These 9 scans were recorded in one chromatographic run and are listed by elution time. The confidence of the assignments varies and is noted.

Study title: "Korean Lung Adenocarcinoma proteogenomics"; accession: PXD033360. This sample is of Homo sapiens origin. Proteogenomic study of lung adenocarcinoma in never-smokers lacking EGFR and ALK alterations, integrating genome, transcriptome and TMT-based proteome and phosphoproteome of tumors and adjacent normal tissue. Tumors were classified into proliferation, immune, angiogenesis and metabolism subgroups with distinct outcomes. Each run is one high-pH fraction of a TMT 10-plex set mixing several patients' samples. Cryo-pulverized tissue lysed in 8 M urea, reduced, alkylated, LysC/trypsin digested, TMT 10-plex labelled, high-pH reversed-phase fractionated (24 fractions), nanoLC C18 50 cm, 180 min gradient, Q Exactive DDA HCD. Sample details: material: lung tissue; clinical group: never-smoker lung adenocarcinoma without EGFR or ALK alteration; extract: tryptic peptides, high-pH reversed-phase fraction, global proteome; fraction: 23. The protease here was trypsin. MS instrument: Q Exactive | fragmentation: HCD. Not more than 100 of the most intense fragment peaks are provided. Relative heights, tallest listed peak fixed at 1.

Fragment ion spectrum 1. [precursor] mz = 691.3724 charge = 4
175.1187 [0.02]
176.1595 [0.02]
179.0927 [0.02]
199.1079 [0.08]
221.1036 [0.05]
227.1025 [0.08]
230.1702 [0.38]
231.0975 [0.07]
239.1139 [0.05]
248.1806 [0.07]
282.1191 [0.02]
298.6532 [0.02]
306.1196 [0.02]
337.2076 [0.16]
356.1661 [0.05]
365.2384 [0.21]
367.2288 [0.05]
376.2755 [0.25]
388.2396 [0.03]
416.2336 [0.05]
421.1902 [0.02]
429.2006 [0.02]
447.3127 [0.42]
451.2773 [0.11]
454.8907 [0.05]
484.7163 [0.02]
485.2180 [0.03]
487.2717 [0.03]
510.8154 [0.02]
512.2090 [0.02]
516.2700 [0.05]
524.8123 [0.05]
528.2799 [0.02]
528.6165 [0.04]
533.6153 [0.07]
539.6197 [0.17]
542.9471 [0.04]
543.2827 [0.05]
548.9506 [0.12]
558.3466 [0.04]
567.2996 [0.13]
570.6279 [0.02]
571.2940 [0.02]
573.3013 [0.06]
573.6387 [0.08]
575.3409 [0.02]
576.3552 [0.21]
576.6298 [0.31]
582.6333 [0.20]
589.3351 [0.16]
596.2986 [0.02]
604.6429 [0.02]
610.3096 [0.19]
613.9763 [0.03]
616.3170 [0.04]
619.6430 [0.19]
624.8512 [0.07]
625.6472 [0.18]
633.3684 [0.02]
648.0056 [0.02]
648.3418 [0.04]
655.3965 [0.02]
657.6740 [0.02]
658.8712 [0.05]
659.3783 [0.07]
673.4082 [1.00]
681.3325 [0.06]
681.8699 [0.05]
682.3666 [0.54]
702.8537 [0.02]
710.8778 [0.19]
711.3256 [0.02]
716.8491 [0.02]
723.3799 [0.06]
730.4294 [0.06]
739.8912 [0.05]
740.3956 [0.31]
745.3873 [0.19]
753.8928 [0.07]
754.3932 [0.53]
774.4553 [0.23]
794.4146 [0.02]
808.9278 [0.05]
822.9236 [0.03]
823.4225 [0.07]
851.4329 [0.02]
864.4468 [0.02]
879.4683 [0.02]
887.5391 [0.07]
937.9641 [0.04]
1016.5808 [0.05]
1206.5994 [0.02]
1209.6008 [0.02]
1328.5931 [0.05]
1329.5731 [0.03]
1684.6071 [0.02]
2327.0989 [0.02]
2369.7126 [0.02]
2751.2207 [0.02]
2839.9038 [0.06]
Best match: [+229.1629]-GEAGK[+229.1629]FEAN[+0.9840]GSHTEITPEAK[+229.1629] picked at isotope +1 - 90%
PTMs: a TMT 6/10/11-plex tag on the N-terminus, a TMT 6/10/11-plex tag on K5, deamidation on N9 and a TMT 6/10/11-plex tag on K20
Molecular formula: C112[13C]12H196N27[15N]3O40
Monoisotopic mass: 2760.4539 Da
Share of listed intensity explained: 62%
Protein's organism: Homo sapiens
Order not shown by the fragments: G1-E2, G4-K5
Annotated peaks: y1 at 376.28, y2 at 447.31, y3 at 576.36, y4 at 673.41, y4++ at 337.21, y5 at 774.46, y6 at 887.54, y7 at 1016.58, b2 at 416.23, b3 at 487.27, b5++ at 451.28, b6++ at 524.81, b7++ at 589.34, b8++ at 624.85, b9++ at 682.37, b10++ at 710.88, b11++ at 754.39, b12++ at 822.92, b12+++ at 548.95, b13+++ at 582.63, b14++ at 937.96, b14+++ at 625.65, y3-H2O at 558.35, y4-H2O at 655.40, b11-H2O++ at 745.39, b13-H2O++ at 864.45, a2 at 388.24, int. TP at 199.11, int. HT-H2O at 221.10, int. PE at 227.10, int. TE at 231.10, int. HT at 239.11, int. GSH at 282.12, cleaved tag at 230.17, b12++ 13C at 823.42

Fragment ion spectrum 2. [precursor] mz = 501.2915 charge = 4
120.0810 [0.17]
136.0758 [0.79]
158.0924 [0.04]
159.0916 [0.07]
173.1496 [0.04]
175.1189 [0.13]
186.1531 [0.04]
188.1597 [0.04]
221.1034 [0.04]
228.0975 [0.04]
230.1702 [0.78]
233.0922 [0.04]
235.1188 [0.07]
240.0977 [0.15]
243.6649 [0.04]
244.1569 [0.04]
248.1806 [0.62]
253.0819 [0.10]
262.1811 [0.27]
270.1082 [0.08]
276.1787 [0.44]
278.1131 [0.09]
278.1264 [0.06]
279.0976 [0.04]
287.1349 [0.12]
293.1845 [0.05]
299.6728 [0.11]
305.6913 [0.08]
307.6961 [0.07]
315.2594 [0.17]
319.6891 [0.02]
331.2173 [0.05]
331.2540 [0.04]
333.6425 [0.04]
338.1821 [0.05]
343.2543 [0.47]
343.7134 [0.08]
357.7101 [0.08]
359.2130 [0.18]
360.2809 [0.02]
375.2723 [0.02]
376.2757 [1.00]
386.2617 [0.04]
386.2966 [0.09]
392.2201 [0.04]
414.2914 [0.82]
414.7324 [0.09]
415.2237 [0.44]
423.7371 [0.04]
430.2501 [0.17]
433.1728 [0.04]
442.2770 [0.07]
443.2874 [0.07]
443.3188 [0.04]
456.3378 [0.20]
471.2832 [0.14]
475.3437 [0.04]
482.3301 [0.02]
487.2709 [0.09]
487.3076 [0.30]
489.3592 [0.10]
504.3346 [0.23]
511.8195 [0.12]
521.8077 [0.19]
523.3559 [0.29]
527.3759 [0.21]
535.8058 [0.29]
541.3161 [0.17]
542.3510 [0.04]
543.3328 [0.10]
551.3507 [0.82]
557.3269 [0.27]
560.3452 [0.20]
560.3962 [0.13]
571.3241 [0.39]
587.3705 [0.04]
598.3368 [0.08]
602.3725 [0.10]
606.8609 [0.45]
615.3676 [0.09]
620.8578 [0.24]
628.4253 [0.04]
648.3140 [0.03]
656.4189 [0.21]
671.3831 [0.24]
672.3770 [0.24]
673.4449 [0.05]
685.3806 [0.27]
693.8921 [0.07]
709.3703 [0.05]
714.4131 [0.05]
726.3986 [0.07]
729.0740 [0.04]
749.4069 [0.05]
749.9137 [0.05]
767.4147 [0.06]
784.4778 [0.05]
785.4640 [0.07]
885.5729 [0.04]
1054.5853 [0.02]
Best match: [+229.1629]-EAIELREAVEQQK[+229.1629] picked at isotope +1 - 99%
PTMs: a TMT 6/10/11-plex tag on the N-terminus and a TMT 6/10/11-plex tag on K13
Molecular formula: C81[13C]8H151N21[15N]2O28
Monoisotopic mass: 2000.1308 Da
Share of listed intensity explained: 29%
Protein's organism: Homo sapiens
Order not shown by the fragments: none
Annotated peaks: y1 at 376.28, y2 at 504.33, b1 at 359.21, b2 at 430.25, b3 at 543.33, b4 at 672.38, b5 at 785.46, b6++ at 471.28, b7++ at 535.81, b8++ at 571.32, b9++ at 620.86, b10++ at 685.38, b11++ at 749.41, y2-NH3 at 487.31, y2-NH3++ at 244.16, y3-NH3 at 615.37, a1 at 331.22, cleaved tag at 230.17, b11++ 13C at 749.91

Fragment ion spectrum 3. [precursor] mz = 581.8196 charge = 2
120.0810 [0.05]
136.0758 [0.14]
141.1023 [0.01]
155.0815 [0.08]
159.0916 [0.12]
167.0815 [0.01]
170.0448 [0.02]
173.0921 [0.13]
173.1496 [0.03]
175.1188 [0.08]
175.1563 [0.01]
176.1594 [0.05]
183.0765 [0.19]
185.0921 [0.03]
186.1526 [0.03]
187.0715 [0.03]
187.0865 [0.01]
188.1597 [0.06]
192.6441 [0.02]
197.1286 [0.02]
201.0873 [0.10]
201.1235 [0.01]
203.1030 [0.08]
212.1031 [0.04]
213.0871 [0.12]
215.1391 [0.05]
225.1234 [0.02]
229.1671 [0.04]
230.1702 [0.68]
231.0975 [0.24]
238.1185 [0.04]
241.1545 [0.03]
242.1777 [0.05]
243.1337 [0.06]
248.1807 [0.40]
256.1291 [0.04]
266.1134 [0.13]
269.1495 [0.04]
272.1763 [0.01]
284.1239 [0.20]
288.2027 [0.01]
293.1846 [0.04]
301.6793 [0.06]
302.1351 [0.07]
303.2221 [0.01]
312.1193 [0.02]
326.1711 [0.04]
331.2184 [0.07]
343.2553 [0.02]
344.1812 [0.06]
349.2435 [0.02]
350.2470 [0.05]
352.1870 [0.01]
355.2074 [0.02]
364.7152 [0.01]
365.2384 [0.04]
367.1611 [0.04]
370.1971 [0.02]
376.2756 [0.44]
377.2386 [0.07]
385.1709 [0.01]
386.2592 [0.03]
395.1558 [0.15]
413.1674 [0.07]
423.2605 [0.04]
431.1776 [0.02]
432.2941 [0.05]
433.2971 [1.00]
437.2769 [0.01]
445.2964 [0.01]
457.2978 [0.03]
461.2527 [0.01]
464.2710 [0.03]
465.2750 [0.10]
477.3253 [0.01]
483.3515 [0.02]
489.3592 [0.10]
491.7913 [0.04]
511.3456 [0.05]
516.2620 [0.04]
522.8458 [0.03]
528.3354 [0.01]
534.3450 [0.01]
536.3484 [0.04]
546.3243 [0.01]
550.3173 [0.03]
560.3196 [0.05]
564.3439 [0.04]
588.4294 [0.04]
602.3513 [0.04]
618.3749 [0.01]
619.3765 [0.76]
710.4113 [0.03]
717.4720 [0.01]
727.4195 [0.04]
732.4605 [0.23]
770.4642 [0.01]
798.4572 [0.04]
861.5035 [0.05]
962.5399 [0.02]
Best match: EATELWGK[+229.1629] - 99%
PTMs: a TMT 6/10/11-plex tag on K8
Molecular formula: C50[13C]4H84N11[15N]O16
Monoisotopic mass: 1161.6233 Da
Precursor error: +1.2 ppm
Share of listed intensity explained: 60%
Protein's organism: Homo sapiens
Order not shown by the fragments: E1-A2
Annotated peaks: y1 at 376.28, y2 at 433.30, y3 at 619.38, y4 at 732.46, y5 at 861.50, b2 at 201.09, b3 at 302.14, b4 at 431.18, y3-NH3 at 602.35, b2-H2O at 183.08, b3-H2O at 284.12, b4-H2O at 413.17, a2 at 173.09, int. TE-CO at 203.10, int. TE-H2O at 213.09, int. EL-CO at 215.14, int. EL-H2O at 225.12, int. TE at 231.10, int. EL at 243.13, int. TEL-H2O at 326.17, int. TEL at 344.18, immonium W at 159.09, cleaved tag at 230.17

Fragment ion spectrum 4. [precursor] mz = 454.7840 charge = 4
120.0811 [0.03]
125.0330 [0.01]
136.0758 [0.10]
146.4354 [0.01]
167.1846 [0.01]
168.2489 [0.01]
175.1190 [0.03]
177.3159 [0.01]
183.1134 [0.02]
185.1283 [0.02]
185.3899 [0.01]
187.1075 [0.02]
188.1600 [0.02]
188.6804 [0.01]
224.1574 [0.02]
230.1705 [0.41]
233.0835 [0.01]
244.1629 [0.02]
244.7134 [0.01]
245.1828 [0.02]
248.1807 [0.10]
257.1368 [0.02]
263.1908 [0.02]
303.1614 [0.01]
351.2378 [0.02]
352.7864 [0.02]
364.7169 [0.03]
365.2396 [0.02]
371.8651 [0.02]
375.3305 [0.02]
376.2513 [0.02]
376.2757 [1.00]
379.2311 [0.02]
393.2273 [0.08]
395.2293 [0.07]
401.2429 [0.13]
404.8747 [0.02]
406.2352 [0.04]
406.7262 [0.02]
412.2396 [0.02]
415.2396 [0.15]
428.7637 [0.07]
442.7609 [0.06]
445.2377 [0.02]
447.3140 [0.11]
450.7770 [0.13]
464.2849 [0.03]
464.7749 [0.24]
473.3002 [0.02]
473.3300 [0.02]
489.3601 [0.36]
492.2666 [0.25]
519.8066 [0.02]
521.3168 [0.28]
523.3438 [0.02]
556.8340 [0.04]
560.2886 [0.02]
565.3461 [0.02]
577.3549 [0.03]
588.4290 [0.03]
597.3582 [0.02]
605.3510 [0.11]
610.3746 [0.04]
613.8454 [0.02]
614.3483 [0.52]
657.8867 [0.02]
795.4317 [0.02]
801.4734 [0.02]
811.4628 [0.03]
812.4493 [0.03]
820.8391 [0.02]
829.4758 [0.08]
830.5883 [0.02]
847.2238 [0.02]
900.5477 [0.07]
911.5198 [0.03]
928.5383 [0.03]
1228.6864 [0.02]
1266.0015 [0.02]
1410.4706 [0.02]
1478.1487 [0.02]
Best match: [+229.1629]-REVNTVLADVIK[+229.1629] picked at isotope +1 - 99%
PTMs: a TMT 6/10/11-plex tag on the N-terminus and a TMT 6/10/11-plex tag on K12
Molecular formula: C75[13C]8H145N19[15N]2O23
Monoisotopic mass: 1814.1031 Da
Share of listed intensity explained: 62%
Protein's organism: Homo sapiens
Order not shown by the fragments: R1-N4
Annotated peaks: y1 at 376.28, y2 at 489.36, y2++ at 245.18, y3 at 588.43, b4++ at 364.72, b5 at 829.48, b5++ at 415.24, b6 at 928.54, b6++ at 464.77, b7++ at 521.32, b8++ at 556.83, b9++ at 614.35, b3-NH3 at 597.36, b5-H2O at 811.46, b5-NH3 at 812.45, b5-H2O++ at 406.24, b5-NH3++ at 406.73, b6-NH3 at 911.52, a5 at 801.47, a6 at 900.55, int. LA at 185.13, cleaved tag at 230.17

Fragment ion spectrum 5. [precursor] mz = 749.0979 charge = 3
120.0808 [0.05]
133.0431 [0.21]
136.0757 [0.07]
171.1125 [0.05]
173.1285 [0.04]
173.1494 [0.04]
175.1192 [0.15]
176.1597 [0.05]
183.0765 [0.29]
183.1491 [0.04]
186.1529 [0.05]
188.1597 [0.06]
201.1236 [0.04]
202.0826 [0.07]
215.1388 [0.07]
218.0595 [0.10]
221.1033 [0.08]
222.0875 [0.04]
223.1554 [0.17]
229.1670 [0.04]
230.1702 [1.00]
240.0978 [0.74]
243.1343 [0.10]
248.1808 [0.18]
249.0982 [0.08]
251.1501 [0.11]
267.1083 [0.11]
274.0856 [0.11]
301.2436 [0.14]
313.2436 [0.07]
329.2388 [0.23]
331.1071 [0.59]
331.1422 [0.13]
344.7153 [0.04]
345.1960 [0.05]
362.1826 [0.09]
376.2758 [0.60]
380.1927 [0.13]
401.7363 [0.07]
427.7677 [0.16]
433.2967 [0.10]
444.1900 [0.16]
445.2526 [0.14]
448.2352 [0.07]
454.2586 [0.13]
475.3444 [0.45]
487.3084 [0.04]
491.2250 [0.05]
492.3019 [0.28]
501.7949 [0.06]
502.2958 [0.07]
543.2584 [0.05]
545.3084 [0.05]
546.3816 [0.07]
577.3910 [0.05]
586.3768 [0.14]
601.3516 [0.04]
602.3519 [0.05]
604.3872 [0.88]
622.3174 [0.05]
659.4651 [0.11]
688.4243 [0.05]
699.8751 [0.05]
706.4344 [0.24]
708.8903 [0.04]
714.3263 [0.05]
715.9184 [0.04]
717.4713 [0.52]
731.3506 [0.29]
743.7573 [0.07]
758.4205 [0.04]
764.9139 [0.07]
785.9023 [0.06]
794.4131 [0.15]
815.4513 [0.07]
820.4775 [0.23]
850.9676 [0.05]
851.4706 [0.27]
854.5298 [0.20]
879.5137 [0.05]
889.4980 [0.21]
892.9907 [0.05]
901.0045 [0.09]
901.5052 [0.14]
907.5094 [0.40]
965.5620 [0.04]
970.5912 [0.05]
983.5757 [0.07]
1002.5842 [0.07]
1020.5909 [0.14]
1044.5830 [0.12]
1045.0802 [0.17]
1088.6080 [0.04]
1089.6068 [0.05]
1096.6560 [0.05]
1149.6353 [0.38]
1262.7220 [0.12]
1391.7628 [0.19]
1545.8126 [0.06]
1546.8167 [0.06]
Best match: [+229.1629]-VYLTNSLELEHIEVK[+229.1629] - 99%
PTMs: a TMT 6/10/11-plex tag on the N-terminus and a TMT 6/10/11-plex tag on K15
Molecular formula: C97[13C]8H171N21[15N]2O30
Monoisotopic mass: 2244.2771 Da
Precursor error: -2.3 ppm
Share of listed intensity explained: 55%
Protein's organism: Homo sapiens
Order not shown by the fragments: L3-T4
Annotated peaks: y1 at 376.28, y2 at 475.34, y3 at 604.39, y4 at 717.47, y5 at 854.53, y5++ at 427.77, y6 at 983.58, y7 at 1096.66, b1 at 329.24, b2 at 492.30, b4 at 706.43, b5 at 820.48, b6 at 907.51, b7 at 1020.59, b8 at 1149.64, b9 at 1262.72, b10 at 1391.76, b11++ at 764.91, y3-H2O at 586.38, y6-H2O at 965.56, b4-H2O at 688.42, b6-H2O at 889.50, b7-H2O at 1002.58, a1 at 301.24, a3 at 577.39, a6 at 879.51, int. SL-CO at 173.13, int. SL at 201.12, int. NS at 202.08, int. LT at 215.14, int. HI-CO at 223.16, int. LE at 243.13, int. EH-H2O at 249.10, int. HI at 251.15, int. EH at 267.11, int. LEH-H2O at 362.18, int. LEH at 380.19, immonium Y at 136.08, cleaved tag at 230.17

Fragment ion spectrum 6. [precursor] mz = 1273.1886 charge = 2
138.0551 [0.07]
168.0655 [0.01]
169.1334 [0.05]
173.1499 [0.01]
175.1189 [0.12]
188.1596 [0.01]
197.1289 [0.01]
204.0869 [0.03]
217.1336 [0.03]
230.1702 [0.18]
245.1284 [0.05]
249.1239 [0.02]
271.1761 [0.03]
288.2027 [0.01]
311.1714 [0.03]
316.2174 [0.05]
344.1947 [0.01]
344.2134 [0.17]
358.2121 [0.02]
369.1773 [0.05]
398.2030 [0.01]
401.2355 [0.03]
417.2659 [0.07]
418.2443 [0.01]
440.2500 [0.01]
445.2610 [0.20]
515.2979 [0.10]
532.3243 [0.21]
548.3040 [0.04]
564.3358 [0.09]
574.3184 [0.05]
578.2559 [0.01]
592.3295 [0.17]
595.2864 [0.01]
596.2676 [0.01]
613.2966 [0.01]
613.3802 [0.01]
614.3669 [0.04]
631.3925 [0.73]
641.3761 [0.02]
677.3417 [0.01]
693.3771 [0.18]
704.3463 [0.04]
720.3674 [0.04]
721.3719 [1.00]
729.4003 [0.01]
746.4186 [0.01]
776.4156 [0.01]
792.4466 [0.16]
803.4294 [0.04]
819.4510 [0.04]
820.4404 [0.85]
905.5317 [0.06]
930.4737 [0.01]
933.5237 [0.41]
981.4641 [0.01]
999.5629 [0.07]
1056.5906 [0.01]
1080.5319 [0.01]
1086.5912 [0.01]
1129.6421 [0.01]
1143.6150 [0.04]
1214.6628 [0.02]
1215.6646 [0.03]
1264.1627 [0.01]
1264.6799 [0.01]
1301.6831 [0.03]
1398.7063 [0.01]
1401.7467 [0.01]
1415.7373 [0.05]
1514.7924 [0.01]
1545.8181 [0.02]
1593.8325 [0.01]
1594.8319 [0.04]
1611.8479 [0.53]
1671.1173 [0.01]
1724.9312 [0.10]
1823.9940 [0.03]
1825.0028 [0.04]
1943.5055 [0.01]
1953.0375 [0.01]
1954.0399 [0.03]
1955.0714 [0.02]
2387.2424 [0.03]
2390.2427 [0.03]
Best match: [+229.1629]-NTFEVIPVNSAGSPVGDVPFIR picked at isotope +1 - 99%
PTMs: a TMT 6/10/11-plex tag on the N-terminus
Molecular formula: C113[13C]4H183N28[15N]O34
Monoisotopic mass: 2543.3587 Da
Share of listed intensity explained: 91%
Protein's organism: Homo sapiens
Order not shown by the fragments: P14-G16, P19-F20
Annotated peaks: y1 at 175.12, y2 at 288.20, y4 at 532.32, y5 at 631.39, y6 at 746.42, y9 at 999.56, y10 at 1086.59, y11 at 1143.62, y12 at 1214.66, y13 at 1301.68, y14 at 1415.74, y15 at 1514.79, y16 at 1611.85, y17 at 1724.93, y18 at 1823.99, y19 at 1953.04, b1 at 344.21, b2 at 445.26, b3 at 592.33, b4 at 721.37, b5 at 820.44, b6 at 933.52, b8 at 1129.64, b11 at 1401.75, b13 at 1545.82, y2-NH3 at 271.18, y3-NH3 at 418.24, y4-NH3 at 515.30, y5-NH3 at 614.37, y14-NH3 at 1398.71, y16-H2O at 1593.83, y16-NH3 at 1594.83, b3-H2O at 574.32, b4-NH3 at 704.35, a1 at 316.22, a2 at 417.27, a3 at 564.34, a4 at 693.38, a5 at 792.45, a6 at 905.53, prec-NH3++ at 1264.16, int. PV-CO at 169.13, int. PV at 197.13, int. PF-CO at 217.13, int. PF at 245.13, int. TF at 249.12, int. PVN at 311.17, int. VPF at 344.19, int. PFI at 358.21, int. PVGD at 369.18, int. PVNS at 398.20, cleaved tag at 230.17, y12 13C at 1215.66, y18 13C at 1825.00, y19 13C at 1954.04

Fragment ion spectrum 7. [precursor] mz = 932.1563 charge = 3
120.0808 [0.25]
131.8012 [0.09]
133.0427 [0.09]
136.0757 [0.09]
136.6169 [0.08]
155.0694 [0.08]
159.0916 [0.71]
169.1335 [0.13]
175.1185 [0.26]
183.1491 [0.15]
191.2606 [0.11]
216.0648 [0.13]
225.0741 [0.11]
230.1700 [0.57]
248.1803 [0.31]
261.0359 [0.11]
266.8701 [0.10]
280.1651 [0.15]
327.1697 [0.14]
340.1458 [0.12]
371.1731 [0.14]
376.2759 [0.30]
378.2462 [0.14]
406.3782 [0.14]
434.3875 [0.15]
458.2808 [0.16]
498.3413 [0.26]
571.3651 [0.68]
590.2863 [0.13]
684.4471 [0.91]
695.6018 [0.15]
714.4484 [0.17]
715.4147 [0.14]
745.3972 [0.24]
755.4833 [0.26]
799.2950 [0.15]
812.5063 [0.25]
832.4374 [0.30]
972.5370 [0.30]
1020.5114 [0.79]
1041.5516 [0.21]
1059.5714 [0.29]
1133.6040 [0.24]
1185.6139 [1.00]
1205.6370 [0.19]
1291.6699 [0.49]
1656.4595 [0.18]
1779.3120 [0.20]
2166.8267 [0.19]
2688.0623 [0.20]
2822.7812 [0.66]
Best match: [+229.1629]-DLLLAGC[+57.0215]SWSAVSALSTSSC[+57.0215]PLLR picked at isotope +1 - 99%
PTMs: a TMT 6/10/11-plex tag on the N-terminus, carbamidomethylation on C7 and carbamidomethylation on C20
Molecular formula: C118[13C]4H202N31[15N]O38S2
Monoisotopic mass: 2792.4404 Da
Share of listed intensity explained: 53%
Protein's organism: Homo sapiens
Order not shown by the fragments: D1-L2, W9-V12, S13-A14, S16-T17, S19-C20, P21-L23
Annotated peaks: y1 at 175.12, y4 at 498.34, y6 at 745.40, y7 at 832.44, y9 at 1020.51, y10 at 1133.60, y12 at 1291.67, b2 at 458.28, b3 at 571.37, b4 at 684.45, b5 at 755.48, b6 at 812.51, b7 at 972.54, b8 at 1059.57, b8-H2O at 1041.55, int. C[+57.0215]PL at 371.17, immonium C(cam) at 133.04, immonium W at 159.09, cleaved tag at 230.17

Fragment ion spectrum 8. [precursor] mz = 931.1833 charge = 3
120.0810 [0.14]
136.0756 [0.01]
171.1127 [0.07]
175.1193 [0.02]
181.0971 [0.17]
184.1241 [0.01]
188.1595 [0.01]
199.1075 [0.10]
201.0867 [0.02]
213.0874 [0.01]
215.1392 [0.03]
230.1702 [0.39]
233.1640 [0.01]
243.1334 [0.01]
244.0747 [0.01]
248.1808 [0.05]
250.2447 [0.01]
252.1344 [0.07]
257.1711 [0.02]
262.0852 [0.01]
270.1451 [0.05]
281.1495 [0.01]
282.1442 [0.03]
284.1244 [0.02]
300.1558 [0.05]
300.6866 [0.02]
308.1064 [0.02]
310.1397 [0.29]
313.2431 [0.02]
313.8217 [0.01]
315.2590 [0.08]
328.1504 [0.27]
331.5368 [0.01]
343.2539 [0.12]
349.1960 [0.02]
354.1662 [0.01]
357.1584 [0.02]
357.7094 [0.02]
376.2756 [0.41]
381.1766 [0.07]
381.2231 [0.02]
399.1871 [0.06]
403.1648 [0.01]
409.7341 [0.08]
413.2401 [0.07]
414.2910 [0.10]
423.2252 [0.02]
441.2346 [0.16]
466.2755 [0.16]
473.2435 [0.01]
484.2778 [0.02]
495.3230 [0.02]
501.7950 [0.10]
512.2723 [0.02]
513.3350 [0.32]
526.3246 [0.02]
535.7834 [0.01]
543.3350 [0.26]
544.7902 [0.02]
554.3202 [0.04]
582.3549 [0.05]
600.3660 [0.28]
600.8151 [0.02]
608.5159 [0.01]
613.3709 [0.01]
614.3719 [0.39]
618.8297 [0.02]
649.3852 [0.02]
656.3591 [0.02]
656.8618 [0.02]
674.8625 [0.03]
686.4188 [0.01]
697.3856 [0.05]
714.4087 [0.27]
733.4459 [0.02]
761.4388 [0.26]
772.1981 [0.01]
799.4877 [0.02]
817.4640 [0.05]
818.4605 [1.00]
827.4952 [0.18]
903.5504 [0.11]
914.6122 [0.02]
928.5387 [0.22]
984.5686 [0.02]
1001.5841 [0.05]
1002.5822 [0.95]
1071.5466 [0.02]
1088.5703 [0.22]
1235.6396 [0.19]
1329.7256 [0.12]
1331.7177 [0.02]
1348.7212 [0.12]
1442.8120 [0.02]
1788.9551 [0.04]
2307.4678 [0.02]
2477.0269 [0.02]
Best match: [+229.1629]-IAEAFGIAPTEILFC[+57.0215]TLNSHK[+229.1629] picked at isotope +1 - 99%
PTMs: a TMT 6/10/11-plex tag on the N-terminus, carbamidomethylation on C15 and a TMT 6/10/11-plex tag on K21
Molecular formula: C122[13C]8H206N28[15N]2O35S
Monoisotopic mass: 2789.5192 Da
Share of listed intensity explained: 85%
Protein's organism: Homo sapiens
Order not shown by the fragments: I7-A8, P9-E11
Annotated peaks: y1 at 376.28, y2 at 513.34, y2++ at 257.17, y3 at 600.37, y3++ at 300.69, y4 at 714.41, y4++ at 357.71, y5 at 827.50, y6 at 928.54, y7 at 1088.57, y7++ at 544.79, y8 at 1235.64, y9 at 1348.72, y9++ at 674.86, y13 at 1788.96, b1 at 343.25, b2 at 414.29, b3 at 543.34, b4 at 614.37, b5 at 761.44, b6 at 818.46, b8 at 1002.58, b11 at 1329.73, b12 at 1442.81, y2-H2O at 495.32, y3-H2O at 582.35, y4-NH3 at 697.39, y4-NH3++ at 349.20, y7-NH3 at 1071.55, y7-H2O++ at 535.78, b8-H2O at 984.57, a1 at 315.26, a5 at 733.45, int. GI at 171.11, int. PT-H2O at 181.10, int. PT at 199.11, int. AE at 201.09, int. TL at 215.14, int. EI at 243.13, int. C[+57.0215]T-H2O at 244.07, int. APT-H2O at 252.13, int. C[+57.0215]T at 262.09, int. APT at 270.15, int. FC[+57.0215] at 308.11, int. PTE-H2O at 310.14, int. PTE at 328.15, int. APTE at 399.19, int. PTEI at 441.23, int. PTEIL at 554.32, immonium F at 120.08, cleaved tag at 230.17

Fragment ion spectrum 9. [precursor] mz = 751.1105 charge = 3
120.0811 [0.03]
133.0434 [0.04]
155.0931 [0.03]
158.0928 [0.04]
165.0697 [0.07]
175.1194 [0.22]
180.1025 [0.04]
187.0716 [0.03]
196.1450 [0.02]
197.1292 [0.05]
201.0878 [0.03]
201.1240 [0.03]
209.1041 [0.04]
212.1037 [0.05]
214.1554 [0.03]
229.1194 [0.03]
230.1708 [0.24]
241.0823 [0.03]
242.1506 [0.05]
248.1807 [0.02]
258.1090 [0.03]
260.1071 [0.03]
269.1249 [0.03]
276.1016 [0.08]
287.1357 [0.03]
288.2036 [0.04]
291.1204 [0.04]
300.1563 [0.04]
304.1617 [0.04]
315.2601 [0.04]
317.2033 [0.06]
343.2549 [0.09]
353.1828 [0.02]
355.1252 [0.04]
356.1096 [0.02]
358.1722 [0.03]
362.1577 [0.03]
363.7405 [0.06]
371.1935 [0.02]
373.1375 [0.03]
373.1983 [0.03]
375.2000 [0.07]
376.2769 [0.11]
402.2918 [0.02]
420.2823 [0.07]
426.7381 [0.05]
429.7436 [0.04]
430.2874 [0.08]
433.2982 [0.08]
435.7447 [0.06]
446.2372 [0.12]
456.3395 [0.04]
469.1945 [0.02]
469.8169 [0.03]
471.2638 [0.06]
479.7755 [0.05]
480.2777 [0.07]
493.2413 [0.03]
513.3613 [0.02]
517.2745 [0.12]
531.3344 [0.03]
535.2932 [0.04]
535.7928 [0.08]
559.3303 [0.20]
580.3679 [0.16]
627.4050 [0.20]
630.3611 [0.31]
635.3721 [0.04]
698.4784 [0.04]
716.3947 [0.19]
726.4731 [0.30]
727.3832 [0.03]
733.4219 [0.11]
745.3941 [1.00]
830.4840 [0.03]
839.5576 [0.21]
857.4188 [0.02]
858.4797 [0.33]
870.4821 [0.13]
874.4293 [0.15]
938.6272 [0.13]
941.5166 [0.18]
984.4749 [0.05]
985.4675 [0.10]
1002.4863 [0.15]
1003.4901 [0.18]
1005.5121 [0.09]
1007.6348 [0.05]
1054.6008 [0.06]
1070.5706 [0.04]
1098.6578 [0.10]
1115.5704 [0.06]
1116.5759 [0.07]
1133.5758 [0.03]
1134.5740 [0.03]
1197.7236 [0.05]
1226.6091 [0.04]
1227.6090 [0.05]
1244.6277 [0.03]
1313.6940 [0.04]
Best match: [+229.1629]-LLGNVLVC[+57.0215]VLAHH[+15.9949]FGK[+229.1629] - 75%
Annotated peaks: y1 at 376.28, y2 at 433.30, y3 at 580.37, y4 at 733.42, y5 at 870.48, y5++ at 435.74, y6 at 941.52, y6++ at 471.26, y7 at 1054.60, y9 at 1313.69, b1 at 343.25, b2 at 456.34, b3 at 513.36, b4 at 627.41, b5 at 726.47, b6 at 839.56, b7 at 938.63, b8 at 1098.66, b9 at 1197.72, y4-NH3 at 716.39, a1 at 315.26, a5 at 698.48, int. AHH[+15.9949] at 362.16, immonium F at 120.08, immonium C(cam) at 133.04, cleaved tag at 230.17